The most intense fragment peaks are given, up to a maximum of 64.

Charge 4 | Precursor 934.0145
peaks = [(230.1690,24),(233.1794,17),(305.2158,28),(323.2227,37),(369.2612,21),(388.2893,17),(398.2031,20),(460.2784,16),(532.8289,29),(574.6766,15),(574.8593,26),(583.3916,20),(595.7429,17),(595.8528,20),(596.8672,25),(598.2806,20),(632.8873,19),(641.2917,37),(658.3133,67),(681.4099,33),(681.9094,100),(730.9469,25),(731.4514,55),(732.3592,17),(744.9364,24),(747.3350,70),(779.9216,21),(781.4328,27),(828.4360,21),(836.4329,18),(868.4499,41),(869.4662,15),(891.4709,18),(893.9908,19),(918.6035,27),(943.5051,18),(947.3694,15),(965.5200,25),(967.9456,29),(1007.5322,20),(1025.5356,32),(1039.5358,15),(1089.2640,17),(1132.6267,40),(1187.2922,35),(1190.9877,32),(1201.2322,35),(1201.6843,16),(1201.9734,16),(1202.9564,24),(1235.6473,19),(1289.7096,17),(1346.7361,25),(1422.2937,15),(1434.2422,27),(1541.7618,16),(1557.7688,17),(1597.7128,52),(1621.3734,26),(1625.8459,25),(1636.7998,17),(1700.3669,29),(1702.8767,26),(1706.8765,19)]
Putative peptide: [TMTpro]-K[TMTpro]EPTQAVVEEQVLDK[TMTpro]EEPLPEEQR
Conf.: 99%
Modified residues: a TMTpro tag on the N-terminus, a TMTpro tag on K1 and a TMTpro tag on K15 | Elemental formula: C145[13C]21H273N35[15N]6O54 | Monoisotopic mass: 3732.0403 Da | Mass error: -3.1 ppm | Intensity explained: 33% | Bond coverage: 13 of 23 | Observed mass: 3732.029 Da
Peak identities:
305.22	tag ion
369.26	b1++
398.20	int PTQA
532.83	b4++
596.87	b5++
641.29	y5-NH3+
658.31	y5+
681.91	b7++
731.45	b8++
779.92	y10++
828.44	y11-H2O++
868.45	y7+
893.99	y12++
943.51	y13++
1007.53	y14++
1235.65	y18++
1434.24	y22++

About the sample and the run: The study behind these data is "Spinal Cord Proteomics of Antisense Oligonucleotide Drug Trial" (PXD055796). The origin of the sample is Homo sapiens. Experimental condition: run type: fraction series; material: spinal cord tissue; extract: high-pH reversed-phase peptide fraction; fraction: 57. Enzyme used for proteolysis: trypsin. The fragmentation method was HCD, and the measurements were made on Orbitrap Astral.